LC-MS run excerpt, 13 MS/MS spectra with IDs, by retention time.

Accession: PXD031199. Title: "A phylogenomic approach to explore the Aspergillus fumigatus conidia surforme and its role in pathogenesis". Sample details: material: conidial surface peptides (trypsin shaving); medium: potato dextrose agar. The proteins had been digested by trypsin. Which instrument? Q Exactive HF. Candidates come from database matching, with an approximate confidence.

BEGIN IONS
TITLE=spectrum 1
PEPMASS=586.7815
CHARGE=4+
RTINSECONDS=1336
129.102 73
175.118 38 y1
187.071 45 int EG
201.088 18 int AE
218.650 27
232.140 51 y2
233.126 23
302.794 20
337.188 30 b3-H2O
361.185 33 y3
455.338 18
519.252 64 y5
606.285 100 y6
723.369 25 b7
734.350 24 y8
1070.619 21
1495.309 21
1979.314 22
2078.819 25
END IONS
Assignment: KPEPAEAKAEGATSGGEGASGTEGR
Estimated confidence: fairly confident

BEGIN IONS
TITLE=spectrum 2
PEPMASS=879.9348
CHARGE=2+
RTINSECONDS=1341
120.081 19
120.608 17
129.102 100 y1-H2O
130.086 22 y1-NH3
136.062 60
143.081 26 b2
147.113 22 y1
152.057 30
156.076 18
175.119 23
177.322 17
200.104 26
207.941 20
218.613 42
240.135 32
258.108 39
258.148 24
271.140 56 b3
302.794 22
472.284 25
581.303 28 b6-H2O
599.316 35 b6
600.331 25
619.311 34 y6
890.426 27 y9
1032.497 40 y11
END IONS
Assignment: AAQEKAQAAAAEANDTAK
Estimated confidence: fairly confident

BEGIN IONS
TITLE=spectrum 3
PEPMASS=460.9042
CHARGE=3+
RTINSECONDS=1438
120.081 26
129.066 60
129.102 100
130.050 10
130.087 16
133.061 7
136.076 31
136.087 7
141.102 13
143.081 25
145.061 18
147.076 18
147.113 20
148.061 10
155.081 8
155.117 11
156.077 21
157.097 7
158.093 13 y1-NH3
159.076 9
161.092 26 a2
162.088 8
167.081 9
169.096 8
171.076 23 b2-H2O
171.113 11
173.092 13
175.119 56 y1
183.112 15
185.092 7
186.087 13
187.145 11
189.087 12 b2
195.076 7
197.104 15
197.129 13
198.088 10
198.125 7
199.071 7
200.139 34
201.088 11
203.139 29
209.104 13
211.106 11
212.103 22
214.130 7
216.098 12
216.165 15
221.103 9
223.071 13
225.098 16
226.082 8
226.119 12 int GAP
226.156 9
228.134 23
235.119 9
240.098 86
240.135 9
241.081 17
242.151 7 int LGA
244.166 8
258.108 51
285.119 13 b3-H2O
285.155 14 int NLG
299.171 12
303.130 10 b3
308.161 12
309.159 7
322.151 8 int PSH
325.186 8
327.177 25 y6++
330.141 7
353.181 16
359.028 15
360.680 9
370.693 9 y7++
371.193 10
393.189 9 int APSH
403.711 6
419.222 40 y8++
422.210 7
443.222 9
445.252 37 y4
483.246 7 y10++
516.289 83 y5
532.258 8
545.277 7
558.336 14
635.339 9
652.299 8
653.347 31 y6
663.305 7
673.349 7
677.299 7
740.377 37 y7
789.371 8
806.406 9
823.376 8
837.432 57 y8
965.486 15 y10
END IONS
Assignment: STNLGAPSHAAQAR
Estimated confidence: confident

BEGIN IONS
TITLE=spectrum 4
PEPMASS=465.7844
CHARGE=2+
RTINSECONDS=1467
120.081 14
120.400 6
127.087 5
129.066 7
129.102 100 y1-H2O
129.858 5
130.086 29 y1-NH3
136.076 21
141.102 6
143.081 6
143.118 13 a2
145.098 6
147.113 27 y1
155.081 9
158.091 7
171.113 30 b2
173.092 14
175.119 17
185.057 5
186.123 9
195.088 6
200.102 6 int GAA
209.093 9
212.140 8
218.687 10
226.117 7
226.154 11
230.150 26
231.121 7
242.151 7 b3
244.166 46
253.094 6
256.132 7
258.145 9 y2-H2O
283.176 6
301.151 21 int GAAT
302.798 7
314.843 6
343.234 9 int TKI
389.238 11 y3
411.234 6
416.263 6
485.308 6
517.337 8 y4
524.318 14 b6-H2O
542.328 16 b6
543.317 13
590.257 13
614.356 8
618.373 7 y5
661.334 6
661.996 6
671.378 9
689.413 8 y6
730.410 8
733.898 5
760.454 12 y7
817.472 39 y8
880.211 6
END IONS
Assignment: IGAATKIEK
Estimated confidence: confident

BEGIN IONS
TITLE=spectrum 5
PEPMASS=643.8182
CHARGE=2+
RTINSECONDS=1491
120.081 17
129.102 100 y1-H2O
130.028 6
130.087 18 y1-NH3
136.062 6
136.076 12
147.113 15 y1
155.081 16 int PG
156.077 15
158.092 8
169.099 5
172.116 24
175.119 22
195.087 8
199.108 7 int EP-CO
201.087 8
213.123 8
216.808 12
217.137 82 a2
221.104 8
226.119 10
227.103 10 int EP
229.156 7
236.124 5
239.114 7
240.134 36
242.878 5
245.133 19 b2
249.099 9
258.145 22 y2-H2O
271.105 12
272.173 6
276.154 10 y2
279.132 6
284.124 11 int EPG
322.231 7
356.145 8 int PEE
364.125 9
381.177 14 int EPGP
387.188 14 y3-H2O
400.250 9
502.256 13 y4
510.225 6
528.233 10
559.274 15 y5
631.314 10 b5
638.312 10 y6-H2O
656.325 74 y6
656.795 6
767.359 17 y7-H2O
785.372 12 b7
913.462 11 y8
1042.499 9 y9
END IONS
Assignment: MLEKEPGPEEK
Estimated confidence: confident

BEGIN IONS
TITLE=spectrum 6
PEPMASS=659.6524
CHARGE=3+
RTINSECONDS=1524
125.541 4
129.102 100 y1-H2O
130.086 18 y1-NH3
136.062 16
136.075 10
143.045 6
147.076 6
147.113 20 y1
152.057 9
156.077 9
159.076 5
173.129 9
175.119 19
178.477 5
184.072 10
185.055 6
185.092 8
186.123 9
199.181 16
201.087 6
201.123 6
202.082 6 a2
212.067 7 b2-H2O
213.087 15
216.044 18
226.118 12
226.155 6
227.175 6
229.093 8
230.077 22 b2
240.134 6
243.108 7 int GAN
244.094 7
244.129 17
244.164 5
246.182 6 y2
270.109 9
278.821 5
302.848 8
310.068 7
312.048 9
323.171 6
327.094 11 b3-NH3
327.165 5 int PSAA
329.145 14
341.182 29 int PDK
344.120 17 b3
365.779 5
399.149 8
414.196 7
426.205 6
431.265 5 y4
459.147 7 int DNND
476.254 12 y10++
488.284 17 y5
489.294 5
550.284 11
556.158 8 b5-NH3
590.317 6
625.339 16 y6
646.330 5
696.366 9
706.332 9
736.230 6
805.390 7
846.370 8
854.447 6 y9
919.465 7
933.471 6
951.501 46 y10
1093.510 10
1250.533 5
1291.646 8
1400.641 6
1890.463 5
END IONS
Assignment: NDNNDIPDKPSAAHGANVK
Estimated confidence: confident

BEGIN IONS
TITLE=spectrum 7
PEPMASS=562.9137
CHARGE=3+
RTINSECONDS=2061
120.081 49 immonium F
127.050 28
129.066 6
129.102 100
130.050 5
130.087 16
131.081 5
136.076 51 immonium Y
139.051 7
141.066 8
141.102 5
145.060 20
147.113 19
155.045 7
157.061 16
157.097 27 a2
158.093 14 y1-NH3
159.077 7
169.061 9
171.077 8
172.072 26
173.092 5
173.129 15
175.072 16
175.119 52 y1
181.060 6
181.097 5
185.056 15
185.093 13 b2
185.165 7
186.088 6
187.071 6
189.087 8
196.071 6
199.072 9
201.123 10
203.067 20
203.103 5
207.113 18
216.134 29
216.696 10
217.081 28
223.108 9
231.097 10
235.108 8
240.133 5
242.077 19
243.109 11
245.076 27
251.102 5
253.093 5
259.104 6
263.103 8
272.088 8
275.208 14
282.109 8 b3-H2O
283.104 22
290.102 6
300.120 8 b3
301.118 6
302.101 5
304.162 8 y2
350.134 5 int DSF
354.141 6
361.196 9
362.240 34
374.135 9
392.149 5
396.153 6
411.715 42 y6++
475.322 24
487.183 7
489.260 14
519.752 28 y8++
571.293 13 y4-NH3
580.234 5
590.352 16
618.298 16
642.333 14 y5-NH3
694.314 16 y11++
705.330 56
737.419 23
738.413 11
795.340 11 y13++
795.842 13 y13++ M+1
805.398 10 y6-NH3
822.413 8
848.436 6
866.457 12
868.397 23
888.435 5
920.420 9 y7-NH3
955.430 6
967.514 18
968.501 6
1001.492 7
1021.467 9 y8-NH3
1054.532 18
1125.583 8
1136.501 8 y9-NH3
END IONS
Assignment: PSDSFDTDYAQRER
Estimated confidence: fairly confident
Likely also present: GSDEGNASTEFDISKK (3+), giving b2 145.060, y1 147.113, y2 275.208, y3 362.240, y4 475.322, y5 590.352, y6 737.419, y7 866.457, y8 967.514, y10 1125.583

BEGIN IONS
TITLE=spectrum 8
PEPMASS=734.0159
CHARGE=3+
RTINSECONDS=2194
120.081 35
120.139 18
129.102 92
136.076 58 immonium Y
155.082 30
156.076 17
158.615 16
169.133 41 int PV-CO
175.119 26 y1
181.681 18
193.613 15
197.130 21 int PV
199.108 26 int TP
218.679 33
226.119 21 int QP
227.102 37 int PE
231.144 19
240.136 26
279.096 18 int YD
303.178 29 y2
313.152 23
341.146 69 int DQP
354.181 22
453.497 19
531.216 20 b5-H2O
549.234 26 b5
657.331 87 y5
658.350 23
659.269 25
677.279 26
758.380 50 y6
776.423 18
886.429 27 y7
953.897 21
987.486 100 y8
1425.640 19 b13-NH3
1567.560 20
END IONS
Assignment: QAAYDQPENPVTQTPQEQR
Estimated confidence: fairly confident

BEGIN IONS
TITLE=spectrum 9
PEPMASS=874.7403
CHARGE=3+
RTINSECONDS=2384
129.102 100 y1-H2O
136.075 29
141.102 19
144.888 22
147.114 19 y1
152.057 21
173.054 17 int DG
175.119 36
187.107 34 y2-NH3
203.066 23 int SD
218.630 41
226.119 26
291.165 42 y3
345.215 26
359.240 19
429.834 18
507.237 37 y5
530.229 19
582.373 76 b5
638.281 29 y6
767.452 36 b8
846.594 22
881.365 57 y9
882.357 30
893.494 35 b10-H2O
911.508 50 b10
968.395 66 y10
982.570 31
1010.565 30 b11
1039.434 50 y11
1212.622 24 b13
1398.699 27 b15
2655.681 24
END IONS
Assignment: IRNVVGGAGSVSDADGGAASGGEMSESGK
Estimated confidence: fairly confident

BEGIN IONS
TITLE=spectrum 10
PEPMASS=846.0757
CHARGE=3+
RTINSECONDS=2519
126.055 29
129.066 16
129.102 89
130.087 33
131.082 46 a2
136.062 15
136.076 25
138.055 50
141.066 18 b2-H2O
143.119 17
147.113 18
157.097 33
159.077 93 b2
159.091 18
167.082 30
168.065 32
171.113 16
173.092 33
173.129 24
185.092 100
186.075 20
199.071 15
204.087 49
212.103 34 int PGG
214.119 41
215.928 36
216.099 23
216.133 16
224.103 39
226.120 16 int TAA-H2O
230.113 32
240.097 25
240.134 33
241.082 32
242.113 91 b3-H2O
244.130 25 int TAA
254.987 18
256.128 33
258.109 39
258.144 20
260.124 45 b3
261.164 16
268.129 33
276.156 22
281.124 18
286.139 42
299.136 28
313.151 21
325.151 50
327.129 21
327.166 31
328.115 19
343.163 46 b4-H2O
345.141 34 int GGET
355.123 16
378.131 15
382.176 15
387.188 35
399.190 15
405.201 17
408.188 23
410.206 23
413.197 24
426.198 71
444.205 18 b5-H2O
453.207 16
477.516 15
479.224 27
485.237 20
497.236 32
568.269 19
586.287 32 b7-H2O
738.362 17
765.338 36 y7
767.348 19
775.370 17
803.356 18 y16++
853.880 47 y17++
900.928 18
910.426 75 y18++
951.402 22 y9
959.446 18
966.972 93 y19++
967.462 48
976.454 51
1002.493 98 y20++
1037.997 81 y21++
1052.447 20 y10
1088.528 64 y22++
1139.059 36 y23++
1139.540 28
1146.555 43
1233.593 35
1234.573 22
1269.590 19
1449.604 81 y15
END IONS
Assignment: TGTTTAAILTRPGGGETGESTRESAD
Estimated confidence: confident

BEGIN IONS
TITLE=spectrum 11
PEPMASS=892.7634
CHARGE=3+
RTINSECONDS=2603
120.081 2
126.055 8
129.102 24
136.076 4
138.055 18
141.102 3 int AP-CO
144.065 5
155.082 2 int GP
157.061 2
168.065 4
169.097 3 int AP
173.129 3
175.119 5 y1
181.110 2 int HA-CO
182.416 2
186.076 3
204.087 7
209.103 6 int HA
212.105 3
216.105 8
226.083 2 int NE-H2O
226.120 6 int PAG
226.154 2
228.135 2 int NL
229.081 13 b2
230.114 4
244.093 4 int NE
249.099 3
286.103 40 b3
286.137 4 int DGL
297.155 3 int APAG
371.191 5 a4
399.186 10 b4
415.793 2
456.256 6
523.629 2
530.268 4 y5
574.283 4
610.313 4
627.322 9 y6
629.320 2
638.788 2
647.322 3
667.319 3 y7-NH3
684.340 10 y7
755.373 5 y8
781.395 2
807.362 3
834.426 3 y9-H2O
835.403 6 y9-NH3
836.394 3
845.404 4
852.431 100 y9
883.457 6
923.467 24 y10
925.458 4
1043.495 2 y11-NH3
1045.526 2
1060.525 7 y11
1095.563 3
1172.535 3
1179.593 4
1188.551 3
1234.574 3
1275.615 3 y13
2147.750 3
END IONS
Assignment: (ac)-ADGLKM(ox)GNLSLNESQHAPAGPPSNGR
Estimated confidence: fairly confident

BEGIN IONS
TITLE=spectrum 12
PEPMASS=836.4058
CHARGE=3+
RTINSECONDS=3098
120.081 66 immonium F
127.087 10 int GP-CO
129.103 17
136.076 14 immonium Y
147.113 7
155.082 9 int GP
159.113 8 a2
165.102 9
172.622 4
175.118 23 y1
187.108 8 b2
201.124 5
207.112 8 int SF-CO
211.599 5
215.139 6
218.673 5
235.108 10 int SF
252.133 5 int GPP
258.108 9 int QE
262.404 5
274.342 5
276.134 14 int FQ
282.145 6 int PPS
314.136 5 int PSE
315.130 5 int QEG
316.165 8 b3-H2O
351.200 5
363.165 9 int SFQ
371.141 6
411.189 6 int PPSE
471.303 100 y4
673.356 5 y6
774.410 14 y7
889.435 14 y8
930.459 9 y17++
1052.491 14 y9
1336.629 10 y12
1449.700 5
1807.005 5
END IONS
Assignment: VSFQEGPPSEIGNLYDTSDPAKR
Estimated confidence: fairly confident

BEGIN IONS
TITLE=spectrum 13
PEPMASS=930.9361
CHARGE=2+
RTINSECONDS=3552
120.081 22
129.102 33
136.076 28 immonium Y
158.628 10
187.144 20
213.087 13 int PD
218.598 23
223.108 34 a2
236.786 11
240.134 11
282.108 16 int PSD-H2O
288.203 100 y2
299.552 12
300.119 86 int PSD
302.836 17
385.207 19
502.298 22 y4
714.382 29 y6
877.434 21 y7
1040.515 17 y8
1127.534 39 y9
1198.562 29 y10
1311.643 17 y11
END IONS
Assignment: SYPSDLASYYPDVDLR
Estimated confidence: confident